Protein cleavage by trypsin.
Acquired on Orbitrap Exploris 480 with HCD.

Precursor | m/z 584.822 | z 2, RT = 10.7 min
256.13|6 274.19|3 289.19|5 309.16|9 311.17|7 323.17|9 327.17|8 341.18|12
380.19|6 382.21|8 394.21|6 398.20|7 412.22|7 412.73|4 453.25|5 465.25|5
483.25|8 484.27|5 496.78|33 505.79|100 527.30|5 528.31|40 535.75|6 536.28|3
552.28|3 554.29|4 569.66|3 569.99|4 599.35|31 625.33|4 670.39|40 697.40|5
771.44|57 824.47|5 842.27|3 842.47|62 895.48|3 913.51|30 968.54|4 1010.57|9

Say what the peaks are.
256.13 b3; 289.19 y3; 309.16 b4-H2O; 311.17 int APAA; 327.17 b4; 341.18 int PAAT; 380.19 b5-H2O; 382.21 int PAAAA; 398.20 b5; 412.22 int PAATA; 412.73 y10-H2O 2+; 483.25 int PAATAA; 496.78 y12-H2O 2+; 505.79 y12 2+; 528.31 y6; 552.28 b7-H2O; 599.35 y7; 670.39 y8; 771.44 y9; 842.47 y10; 913.51 y11; 1010.57 y12

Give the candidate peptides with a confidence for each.
SAPAATAAPAAAAK
How sure: 0.99

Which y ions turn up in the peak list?
y3, y6, y7, y8, y9, y10, y11 and y12.